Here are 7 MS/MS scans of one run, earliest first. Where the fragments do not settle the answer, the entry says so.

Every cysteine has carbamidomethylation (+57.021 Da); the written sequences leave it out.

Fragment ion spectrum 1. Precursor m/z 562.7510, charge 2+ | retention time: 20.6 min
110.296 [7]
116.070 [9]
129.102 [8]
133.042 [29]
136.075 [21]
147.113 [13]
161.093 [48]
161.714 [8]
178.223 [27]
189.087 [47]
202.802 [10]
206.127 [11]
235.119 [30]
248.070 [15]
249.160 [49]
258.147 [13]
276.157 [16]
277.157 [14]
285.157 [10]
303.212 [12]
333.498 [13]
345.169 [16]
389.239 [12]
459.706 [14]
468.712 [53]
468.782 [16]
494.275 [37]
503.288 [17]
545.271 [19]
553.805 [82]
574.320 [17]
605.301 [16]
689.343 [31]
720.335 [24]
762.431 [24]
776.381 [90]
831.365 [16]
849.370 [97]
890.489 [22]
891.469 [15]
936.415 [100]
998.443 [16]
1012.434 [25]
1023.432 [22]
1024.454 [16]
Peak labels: 147.113 = y1, 276.157 = y2, 389.239 = y3, 503.288 = y4, 574.320 = y5, 689.343 = y6, 776.381 = y7, 936.415 = y8, 468.712 = y8²⁺, 1023.432 = y9, 189.087 = b2, 129.102 = y1-H2O, 258.147 = y2-H2O, 459.706 = y8-H2O²⁺, 161.093 = a2, 248.070 = int(SC), 133.042 = imm. C(cam)
ID: TSCSN[Deamidated]ANLEK
Posterior probability: 98%
Modifications: deamidation on N5
Intensity explained: 45%
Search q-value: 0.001
Measured neutral mass: 1123.487 Da

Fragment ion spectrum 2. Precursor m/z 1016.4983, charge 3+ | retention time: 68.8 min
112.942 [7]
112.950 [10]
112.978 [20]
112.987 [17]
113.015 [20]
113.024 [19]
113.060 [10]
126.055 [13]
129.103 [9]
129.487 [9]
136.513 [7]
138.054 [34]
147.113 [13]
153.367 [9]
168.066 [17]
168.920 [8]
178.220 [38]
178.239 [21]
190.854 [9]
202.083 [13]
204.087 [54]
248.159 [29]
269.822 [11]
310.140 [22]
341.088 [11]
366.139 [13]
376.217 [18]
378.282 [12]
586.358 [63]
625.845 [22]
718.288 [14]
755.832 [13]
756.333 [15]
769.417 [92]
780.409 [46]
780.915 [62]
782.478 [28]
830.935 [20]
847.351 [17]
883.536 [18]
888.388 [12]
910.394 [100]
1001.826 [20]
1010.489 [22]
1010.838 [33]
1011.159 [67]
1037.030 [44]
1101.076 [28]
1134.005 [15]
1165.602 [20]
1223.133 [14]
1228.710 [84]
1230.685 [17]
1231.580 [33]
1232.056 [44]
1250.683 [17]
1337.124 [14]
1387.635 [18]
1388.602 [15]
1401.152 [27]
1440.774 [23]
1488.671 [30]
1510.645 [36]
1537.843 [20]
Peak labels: none made
ID: unidentified
Measured neutral mass: 3046.473 Da

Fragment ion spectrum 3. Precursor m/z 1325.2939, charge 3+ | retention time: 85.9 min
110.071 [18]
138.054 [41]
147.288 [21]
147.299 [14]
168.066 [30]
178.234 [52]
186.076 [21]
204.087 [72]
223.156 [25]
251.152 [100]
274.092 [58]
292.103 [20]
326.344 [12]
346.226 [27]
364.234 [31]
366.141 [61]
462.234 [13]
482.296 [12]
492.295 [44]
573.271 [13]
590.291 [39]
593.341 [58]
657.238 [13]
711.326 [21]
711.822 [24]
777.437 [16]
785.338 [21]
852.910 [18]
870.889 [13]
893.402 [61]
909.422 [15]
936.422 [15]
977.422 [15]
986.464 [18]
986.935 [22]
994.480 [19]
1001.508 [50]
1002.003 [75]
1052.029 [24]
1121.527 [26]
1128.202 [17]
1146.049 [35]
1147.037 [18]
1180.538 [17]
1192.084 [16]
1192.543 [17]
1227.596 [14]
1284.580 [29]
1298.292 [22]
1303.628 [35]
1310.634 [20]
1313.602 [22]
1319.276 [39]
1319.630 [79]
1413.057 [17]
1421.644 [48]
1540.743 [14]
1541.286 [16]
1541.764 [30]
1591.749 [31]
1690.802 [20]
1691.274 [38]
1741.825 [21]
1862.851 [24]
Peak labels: 462.234 = y3, 590.291 = y4, 893.402 = y7, 1121.527 = y9, 1284.580 = y10, 1421.644 = y11, 711.326 = y11²⁺, 1591.749 = y13, 852.910 = y14²⁺, 1001.508 = y17²⁺, 1052.029 = y18²⁺, 1146.049 = y20²⁺, 251.152 = b2, 364.234 = b3, 492.295 = b4, 593.341 = b5, 777.437 = b7, 994.480 = b9, 1180.538 = b11, 711.822 = b13²⁺, 785.338 = b14²⁺, 1540.743 = b28²⁺, 573.271 = y4-NH3, 346.226 = b3-H2O, 977.422 = b18-H2O²⁺, 223.156 = a2, 1303.628 = precursor-CH4SO³⁺, 1319.276 = precursor-NH3³⁺, 482.296 = int(PTVIA), 110.071 = imm. H, 1002.003 = y17²⁺ isotope
ID: HLIQTPSGCGEQNM[Oxidation]IGMTPTVIAVHYLDSTDQWEK at M+1
Posterior probability: 40%
Runners-up: HLIQTPSGCGEQN[Deamidated]M[Oxidation]IGMTPTVIAVHYLDSTDQWEK (confidence 35%); HLIQTPSGCGEQ[Deamidated]NM[Oxidation]IGMTPTVIAVHYLDSTDQWEK (confidence 10%); another sequence or form (confidence 15%)
Source protein: Complement C3 (C3, Q2UVX4)
Measured neutral mass: 3972.860 Da (M+1 peak)

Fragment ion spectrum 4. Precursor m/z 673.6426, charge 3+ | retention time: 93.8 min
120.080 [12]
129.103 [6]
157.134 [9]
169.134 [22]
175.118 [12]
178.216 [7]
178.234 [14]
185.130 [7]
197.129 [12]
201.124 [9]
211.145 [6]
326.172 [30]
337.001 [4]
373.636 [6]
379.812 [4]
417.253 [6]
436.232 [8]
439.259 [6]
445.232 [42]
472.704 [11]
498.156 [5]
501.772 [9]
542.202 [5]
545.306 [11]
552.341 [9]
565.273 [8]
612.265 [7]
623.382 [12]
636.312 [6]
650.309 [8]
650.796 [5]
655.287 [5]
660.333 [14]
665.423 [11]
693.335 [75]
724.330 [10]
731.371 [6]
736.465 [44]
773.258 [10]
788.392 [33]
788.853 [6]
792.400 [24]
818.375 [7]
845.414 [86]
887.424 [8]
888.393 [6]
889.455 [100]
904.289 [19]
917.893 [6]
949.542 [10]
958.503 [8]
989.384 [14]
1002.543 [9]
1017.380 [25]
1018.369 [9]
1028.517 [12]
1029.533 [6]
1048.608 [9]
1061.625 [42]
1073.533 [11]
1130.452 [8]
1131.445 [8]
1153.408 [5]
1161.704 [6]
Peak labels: 175.118 = y1, 436.232 = y3, 565.273 = y4, 636.312 = y5, 693.335 = y6, 792.400 = y7, 889.455 = y8, 445.232 = y8²⁺, 1002.543 = y9, 501.772 = y9²⁺, 917.893 = y15²⁺, 612.265 = y15³⁺, 185.130 = b2, 773.258 = b6, 904.289 = b7, 1017.380 = b8, 1130.452 = b9, 157.134 = a2, 989.384 = a8, 169.134 = int(PV-CO), 197.129 = int(PV), 211.145 = int(LP), 120.080 = imm. F, 1131.445 = b9 isotope
ID: LAMQEFMILPVGAENFR with an iron(III) ion in place of three protons (+52.911 Da) (unlocalised)
Posterior probability: 90%
Measured neutral mass: 2017.906 Da

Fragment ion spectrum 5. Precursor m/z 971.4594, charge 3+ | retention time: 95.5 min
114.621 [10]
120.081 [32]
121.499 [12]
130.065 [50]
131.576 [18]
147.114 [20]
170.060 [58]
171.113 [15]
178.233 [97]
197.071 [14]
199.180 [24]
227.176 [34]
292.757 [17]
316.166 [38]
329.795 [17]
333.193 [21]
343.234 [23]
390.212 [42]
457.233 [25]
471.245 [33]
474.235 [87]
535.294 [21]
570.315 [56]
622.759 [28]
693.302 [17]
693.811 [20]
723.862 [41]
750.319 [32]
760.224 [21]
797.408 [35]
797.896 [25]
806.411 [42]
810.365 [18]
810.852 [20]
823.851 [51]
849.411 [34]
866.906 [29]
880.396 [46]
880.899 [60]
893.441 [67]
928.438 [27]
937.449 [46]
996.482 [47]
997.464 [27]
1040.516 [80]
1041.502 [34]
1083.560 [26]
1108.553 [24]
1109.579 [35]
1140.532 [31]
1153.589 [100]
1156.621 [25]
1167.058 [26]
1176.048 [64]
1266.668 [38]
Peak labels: 147.114 = y1, 333.193 = y2, 535.294 = y4, 806.411 = y7, 893.441 = y8, 1040.516 = y9, 1153.589 = y10, 1266.668 = y11, 227.176 = b2, 471.245 = b4, 570.315 = b5, 693.302 = b11²⁺, 750.319 = b12²⁺, 823.851 = b13²⁺, 880.396 = b14²⁺, 316.166 = y2-NH3, 928.438 = b15-NH3²⁺, 199.180 = a2, 457.233 = int(LEDV), 120.081 = imm. F, 880.899 = b14²⁺ isotope
ID: ILEDVKQDDYLNFILFSGDVTTWK + an iron(III) ion in place of three protons (+52.911 Da) (site open)
Posterior probability: 90%
Measured neutral mass: 2911.356 Da

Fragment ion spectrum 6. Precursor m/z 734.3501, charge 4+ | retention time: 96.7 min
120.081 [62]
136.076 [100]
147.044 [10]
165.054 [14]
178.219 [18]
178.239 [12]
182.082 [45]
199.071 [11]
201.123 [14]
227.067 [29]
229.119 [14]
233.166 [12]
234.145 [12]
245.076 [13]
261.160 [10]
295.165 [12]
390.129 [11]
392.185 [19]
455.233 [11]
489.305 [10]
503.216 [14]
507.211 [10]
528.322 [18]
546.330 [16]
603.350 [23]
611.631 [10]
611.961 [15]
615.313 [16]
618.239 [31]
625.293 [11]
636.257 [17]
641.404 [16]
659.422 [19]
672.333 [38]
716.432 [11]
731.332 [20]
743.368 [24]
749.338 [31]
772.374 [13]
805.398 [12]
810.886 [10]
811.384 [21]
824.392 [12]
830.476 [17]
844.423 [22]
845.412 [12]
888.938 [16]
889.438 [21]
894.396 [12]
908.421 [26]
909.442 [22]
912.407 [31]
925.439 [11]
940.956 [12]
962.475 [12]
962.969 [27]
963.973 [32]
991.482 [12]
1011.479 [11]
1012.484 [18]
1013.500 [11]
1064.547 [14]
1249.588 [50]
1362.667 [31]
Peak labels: 234.145 = y2, 489.305 = y5, 603.350 = y6, 716.432 = y7, 830.476 = y8, 810.886 = y15²⁺, 888.938 = y17²⁺, 962.475 = y18²⁺, 245.076 = b2, 636.257 = b5, 749.338 = b6, 912.407 = b7, 1011.479 = b8, 201.123 = y4-NH3²⁺, 227.067 = b2-H2O, 390.129 = b3-H2O, 503.216 = b4-H2O, 618.239 = b5-H2O, 731.332 = b6-H2O, 894.396 = b7-H2O, 392.185 = int(DYL), 507.211 = int(DYLD), 120.081 = imm. F, 136.076 = imm. Y, 889.438 = y17²⁺ isotope
ID: EDYLDIYVFGVGPLVNQENINALASK with an iron(III) ion in place of three protons (+52.911 Da); the site is not settled
Posterior probability: 40%
Runners-up: another sequence or form (confidence 60%)
Measured neutral mass: 2933.371 Da

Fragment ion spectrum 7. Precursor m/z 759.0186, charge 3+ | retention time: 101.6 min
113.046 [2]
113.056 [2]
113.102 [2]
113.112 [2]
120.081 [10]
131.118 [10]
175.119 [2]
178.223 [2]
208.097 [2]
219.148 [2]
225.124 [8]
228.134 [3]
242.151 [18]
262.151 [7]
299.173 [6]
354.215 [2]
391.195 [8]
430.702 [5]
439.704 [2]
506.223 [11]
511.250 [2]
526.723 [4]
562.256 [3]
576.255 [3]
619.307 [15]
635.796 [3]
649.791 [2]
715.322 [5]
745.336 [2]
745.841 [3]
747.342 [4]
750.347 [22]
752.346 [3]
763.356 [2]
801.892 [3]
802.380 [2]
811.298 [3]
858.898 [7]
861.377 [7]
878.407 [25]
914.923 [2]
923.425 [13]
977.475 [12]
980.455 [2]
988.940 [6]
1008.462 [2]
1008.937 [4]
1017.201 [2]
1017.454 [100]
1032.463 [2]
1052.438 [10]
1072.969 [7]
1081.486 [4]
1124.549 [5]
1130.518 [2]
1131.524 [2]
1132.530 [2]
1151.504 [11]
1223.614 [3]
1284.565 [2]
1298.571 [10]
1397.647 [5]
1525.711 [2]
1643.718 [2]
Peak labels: 175.119 = y1, 262.151 = y2, 391.195 = y3, 506.223 = y4, 619.307 = y5, 750.347 = y6, 878.407 = y7, 439.704 = y7²⁺, 977.475 = y8, 1124.549 = y9, 1223.614 = y10, 745.336 = y12²⁺, 858.898 = y14²⁺, 923.425 = y15²⁺, 988.940 = y16²⁺, 1017.454 = y17²⁺, 1081.486 = y18²⁺, 242.151 = b2, 299.173 = b3, 1052.438 = b9, 1151.504 = b10, 1298.571 = b11, 1397.647 = b12, 1525.711 = b13, 861.377 = y7-NH3, 430.702 = y7-H2O²⁺, 1008.937 = y17-NH3²⁺, 1072.969 = y18-NH3²⁺, 225.124 = b2-NH3, 228.134 = int(NL), 120.081 = imm. F, 745.841 = y12²⁺ isotope
ID: LQGMENLEDVFVQMLDESR plus a sodium ion in place of a proton (+21.982 Da), site not determined
Posterior probability: 90%
Measured neutral mass: 2274.034 Da

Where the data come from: Proteins were cut into peptides with trypsin. Mass spectrometer: Orbitrap Fusion Lumos. Fragmentation method: HCD.